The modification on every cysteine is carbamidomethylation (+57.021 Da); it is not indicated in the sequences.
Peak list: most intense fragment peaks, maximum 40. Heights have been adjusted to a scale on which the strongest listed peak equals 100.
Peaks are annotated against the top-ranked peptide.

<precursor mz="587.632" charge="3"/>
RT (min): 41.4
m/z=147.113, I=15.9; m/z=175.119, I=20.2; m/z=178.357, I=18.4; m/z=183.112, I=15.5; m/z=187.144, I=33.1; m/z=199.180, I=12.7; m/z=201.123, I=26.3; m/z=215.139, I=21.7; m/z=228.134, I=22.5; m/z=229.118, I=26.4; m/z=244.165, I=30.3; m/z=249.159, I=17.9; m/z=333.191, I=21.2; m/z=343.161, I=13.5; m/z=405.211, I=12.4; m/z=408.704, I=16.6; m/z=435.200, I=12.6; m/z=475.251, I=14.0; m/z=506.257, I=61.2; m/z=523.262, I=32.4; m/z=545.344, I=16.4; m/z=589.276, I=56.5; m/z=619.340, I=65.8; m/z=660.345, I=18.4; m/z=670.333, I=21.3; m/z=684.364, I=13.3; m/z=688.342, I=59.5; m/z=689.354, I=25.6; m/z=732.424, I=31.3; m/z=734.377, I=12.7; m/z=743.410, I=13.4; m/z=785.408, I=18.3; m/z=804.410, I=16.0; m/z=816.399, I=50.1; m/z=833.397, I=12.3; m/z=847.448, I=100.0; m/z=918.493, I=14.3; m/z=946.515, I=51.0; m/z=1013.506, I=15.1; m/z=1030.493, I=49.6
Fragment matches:
m/z 175.119: y(1)
m/z 785.408: y(6)
m/z 228.134: b(2)
m/z 343.161: b(3)
Assignment: LNDELYEVHQIMTR (0.55)

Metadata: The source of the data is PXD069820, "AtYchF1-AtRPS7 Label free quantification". Sample origin: Arabidopsis thaliana. Sample conditions: material: whole seedlings; time: 11 days old. For digestion, trypsin was used. The fragmentation method was HCD, and the measurements were made on Orbitrap Fusion Lumos.